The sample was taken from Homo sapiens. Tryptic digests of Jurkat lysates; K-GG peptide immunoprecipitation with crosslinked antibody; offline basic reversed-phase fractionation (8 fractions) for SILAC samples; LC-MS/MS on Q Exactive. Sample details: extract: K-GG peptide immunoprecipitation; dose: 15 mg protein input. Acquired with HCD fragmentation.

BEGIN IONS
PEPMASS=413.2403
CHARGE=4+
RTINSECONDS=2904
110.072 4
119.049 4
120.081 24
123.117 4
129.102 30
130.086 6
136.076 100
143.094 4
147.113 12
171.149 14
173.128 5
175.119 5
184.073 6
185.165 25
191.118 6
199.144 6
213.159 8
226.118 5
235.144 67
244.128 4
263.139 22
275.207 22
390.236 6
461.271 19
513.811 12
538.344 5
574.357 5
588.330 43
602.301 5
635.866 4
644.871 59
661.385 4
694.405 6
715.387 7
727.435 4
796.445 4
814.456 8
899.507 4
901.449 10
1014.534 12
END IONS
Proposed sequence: YVVLGRPGFSIADKK
Match probability: 0.99
PTMs: none; Calculated monoisotopic mass: 1648.9301 Da; Source protein: Large ribosomal subunit protein uL5 (RPL11, P62913); Residues: 131-145; Taxon: Homo sapiens; Precursor neutral mass: 1648.932 Da; Order not shown by the fragments: Y1-V2, G5-F9
Peak annotations:
m/z 120.081: F immonium
m/z 129.102: y1-H2O+
m/z 130.086: y1-NH3+
m/z 136.076: Y immonium
m/z 147.113: y1+
m/z 171.149: VV-CO internal
m/z 185.165: VL-CO internal
m/z 199.144: VV internal
m/z 213.159: VL internal
m/z 235.144: a2+
m/z 244.128: DK internal
m/z 263.139: b2+
m/z 275.207: y2+
m/z 390.236: y3+
m/z 461.271: y4+
m/z 574.357: y5+
m/z 588.330: y11++
m/z 635.866: y12-H2O++
m/z 644.871: y12++
m/z 661.385: y6+
m/z 694.405: y13++